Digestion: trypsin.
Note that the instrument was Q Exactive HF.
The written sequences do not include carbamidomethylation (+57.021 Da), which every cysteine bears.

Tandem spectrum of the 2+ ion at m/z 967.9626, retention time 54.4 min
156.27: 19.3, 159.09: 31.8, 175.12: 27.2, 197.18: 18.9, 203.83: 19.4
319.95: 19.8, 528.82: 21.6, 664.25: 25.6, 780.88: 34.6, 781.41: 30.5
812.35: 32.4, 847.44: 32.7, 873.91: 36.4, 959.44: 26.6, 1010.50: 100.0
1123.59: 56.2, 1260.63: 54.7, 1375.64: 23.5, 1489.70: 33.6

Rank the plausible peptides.
TSWANDHLYQAWTVSR
Match probability: 99%

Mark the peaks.
175.12 is y1 +R, 847.44 is y7, 1010.50 is y8 +Y, 1123.59 is y9 +L, 1260.63 is y10 +H, 1489.70 is y12 +ND, 780.88 is y13++ +A, 873.91 is y14++ +W, 959.44 is p-NH3++, 159.09 is immonium W

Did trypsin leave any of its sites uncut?
There are none.